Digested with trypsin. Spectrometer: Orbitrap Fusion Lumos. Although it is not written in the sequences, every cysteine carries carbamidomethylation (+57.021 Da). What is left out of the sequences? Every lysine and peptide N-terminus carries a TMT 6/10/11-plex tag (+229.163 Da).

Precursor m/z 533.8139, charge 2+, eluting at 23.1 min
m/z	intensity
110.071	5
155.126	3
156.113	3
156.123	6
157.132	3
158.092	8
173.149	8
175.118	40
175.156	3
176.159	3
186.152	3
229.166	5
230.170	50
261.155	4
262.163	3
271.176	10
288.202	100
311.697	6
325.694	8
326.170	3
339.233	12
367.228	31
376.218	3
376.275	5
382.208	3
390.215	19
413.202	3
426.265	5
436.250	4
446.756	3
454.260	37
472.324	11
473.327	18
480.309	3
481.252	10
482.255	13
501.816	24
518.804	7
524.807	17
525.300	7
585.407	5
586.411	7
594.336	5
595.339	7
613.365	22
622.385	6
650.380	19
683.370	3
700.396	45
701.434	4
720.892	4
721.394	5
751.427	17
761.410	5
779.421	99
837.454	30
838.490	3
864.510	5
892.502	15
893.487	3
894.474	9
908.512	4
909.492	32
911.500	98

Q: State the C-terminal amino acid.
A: R = arginine.

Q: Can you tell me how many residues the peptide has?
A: Length: 7 residues.

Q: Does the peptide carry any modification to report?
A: No reportable modification.

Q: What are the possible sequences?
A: HSPVEIR
How sure: 95%

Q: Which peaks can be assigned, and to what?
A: 175.12 y1 | 288.20 y2 | 613.37 y5 | 700.40 y6 | 367.23 b1 | 454.26 b2 | 650.38 b4 | 325.69 b4²⁺ | 779.42 b5 | 390.22 b5²⁺ | 892.50 b6 | 446.76 b6²⁺ | 158.09 y1-NH3 | 271.18 y2-NH3 | 683.37 y6-NH3 | 436.25 b2-H2O | 761.41 b5-H2O | 339.23 a1 | 426.27 a2 | 622.39 a4 | 751.43 a5 | 864.51 a6 | 524.81 p-H2O²⁺ | 525.30 p-NH3²⁺ | 326.17 int PVE | 413.20 int SPVE | 110.07 Imm-H | 230.17 intact tag

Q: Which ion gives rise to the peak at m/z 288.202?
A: m/z 288.202 corresponds to y2, i.e. the last 2 residues (IR), charge 1+.